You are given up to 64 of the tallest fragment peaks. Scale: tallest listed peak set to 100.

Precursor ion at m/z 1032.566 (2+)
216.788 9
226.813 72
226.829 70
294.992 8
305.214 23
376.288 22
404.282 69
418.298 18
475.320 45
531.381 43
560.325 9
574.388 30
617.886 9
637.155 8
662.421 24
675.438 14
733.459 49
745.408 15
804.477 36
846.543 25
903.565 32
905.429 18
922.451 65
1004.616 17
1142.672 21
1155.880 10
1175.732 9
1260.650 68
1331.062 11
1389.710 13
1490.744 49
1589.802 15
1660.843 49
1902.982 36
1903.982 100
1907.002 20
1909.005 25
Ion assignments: 305.214 is cleaved tag | 376.288 is a1 | 404.282 is b1 | 475.320 is b2 | 574.388 is b3 | 675.438 is b4 | 804.477 is b5 | 905.429 is y7-NH3 | 922.451 is y7 | 1142.672 is b8 | 1260.650 is y10 | 1490.744 is y12 | 1589.802 is y13 | 1660.843 is y14
Peptide call: [TMTpro]-VAVTEPLQPGPYFWR
Posterior probability: 90%
Next best: -
Modifications: a TMTpro tag on the N-terminus
Chemical formula: C93[13C]7H147N21[15N]2O24
Cleavages seen: 6 of 14
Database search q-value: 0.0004
Source protein: FecR protein domain-containing protein (Bd2405, Q6MKI5)
Residues: 267-281
Observed mass: 2063.117 Da
Order taken from the database: P6-Q8, P9-R15

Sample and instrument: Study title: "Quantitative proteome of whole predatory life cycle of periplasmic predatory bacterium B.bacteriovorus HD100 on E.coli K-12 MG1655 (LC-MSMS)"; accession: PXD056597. Organism: Bdellovibrio bacteriovorus HD100. Cleaved with trypsin. Instrument: Orbitrap Fusion Lumos.